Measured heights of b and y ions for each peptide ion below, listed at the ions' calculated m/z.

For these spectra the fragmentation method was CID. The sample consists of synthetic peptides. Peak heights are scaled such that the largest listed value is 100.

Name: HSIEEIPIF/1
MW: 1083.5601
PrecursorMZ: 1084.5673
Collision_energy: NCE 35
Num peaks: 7
376.22 2 y3
467.22 4 b4
596.27 16 b5
709.35 100 b6
806.40 5 b7
860.48 1 y7
919.49 23 b8

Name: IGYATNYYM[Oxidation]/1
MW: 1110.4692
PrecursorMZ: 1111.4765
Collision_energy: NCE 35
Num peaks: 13
329.12 7 y2
334.18 3 b3
405.21 4 b4
492.18 11 y3
506.26 3 b5
606.22 26 y4
620.30 19 b6
707.27 42 y5
778.31 35 y6
783.37 80 b7
941.37 34 y7
946.43 100 b8
998.39 9 y8

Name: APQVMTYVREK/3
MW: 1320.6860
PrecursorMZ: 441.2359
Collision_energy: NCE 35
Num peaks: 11
169.10 9 b2
347.70 5 y5++
396.22 5 b4
398.22 9 y6++
432.26 9 y3
463.74 23 y7++
513.28 41 y8++
531.32 9 y4
577.31 100 y9++
588.30 9 b10++
625.83 50 y10++

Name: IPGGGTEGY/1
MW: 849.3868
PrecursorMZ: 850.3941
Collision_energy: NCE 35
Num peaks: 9
325.19 1 b4
382.21 3 b5
483.26 4 b6
526.21 2 y5
583.24 3 y6
612.30 25 b7
640.26 14 y7
669.32 12 b8
737.31 100 y8

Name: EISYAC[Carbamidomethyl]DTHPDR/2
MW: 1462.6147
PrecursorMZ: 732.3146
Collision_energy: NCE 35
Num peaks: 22
243.13 3 b2
370.67 9 y6++
387.20 54 y3
450.69 9 y7++
486.20 17 y8++
524.26 17 y4
564.27 6 b5
567.74 26 y9++
611.25 80 y10++
625.31 49 y5
645.26 3 b11++
667.79 11 y11++
724.30 100 b6
740.33 9 y6
839.32 9 b7
900.36 46 y7
940.37 3 b8
971.40 43 y8
1077.43 40 b9
1134.46 11 y9
1221.50 26 y10
1289.51 17 b11

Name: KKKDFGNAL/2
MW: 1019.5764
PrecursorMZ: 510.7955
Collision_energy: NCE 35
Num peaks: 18
203.14 4 y2
257.20 8 b2
317.18 2 y3
352.71 1 b6++
374.20 2 y4
385.29 8 b3
409.73 17 b7++
445.25 100 b8++
446.75 12 y8++
500.32 18 b4
521.27 11 y5
636.30 3 y6
647.39 6 b5
704.41 3 b6
764.39 27 y7
818.45 8 b7
889.49 5 b8
892.49 31 y8

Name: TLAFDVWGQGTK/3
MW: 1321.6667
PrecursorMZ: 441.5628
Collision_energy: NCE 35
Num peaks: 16
147.11 3 y1
215.14 68 b2
217.12 3 y4++
245.63 3 y5++
286.18 10 b3
305.18 3 y3
338.67 100 y6++
388.21 6 y7++
433.24 29 b4
490.26 84 y5
548.27 100 b5
554.77 84 y10++
611.32 10 y11++
647.34 94 b6
676.34 52 y6
833.42 6 b7

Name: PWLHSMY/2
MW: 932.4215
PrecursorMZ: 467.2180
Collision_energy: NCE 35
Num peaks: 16
182.08 59 y1
267.64 15 b4++
269.11 6 y4++
284.14 37 b2
311.16 85 b5++
313.12 24 y2
376.68 100 b6++
397.22 13 b3
400.15 15 y3
418.69 2 y6++
534.28 48 b4
537.21 13 y4
621.31 50 b5
650.30 43 y5
752.35 59 b6
836.38 19 y6